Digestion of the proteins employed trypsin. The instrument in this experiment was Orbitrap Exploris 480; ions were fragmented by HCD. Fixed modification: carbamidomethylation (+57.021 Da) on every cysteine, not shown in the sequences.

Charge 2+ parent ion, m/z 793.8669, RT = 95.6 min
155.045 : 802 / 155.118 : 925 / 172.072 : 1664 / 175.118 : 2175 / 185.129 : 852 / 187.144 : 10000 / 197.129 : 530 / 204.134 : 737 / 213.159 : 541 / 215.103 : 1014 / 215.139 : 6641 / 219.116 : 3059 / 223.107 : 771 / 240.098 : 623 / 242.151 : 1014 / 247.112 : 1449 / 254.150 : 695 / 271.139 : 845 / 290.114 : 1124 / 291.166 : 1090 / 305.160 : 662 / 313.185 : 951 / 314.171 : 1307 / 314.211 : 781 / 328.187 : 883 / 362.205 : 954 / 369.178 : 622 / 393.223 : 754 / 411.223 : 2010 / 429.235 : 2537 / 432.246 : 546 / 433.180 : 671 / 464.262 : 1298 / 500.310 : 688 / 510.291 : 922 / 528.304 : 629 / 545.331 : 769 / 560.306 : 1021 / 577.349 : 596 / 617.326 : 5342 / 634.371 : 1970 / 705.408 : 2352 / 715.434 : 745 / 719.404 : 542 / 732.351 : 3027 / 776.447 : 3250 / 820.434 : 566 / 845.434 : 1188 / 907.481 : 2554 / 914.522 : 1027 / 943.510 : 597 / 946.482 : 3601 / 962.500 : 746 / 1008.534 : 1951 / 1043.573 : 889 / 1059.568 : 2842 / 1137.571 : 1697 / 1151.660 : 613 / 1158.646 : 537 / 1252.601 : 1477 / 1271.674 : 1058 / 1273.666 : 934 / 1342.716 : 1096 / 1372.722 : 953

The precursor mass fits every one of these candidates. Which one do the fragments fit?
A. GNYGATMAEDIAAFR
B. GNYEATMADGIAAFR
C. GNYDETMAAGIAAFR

Chosen: C (GNYDETMAAGIAAFR). How many b and y ions does each candidate match? 6 for A, 8 for B and 12 for C.

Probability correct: 0.99
Fragment annotation: b2-NH3 (155.045) | b2 (172.072) | y1 (175.118) | AGI internal (242.151) | y2-NH3 (305.160) | AAGI internal (313.185) | y3 (393.223) | y4 (464.262) | y5 (577.349) | y6 (634.371) | y7 (705.408) | y8 (776.447) | y9 (907.481) | y10 (1008.534) | y11 (1137.571) | y12 (1252.601)
Apparently also in the isolation window: TIVDVITIDGPTASGK (2+, m/z 793.94): y2 (204.134) | b2 (215.139) | y3 (291.166) | b3 (314.211) | y4 (362.205) | b4 (429.235) | b5 (528.304) | y6 (560.306) | y7 (617.326) | y8 (732.351) | y9 (845.434) | y10 (946.482) | y11 (1059.568) | y12 (1158.646) | y13 (1273.666)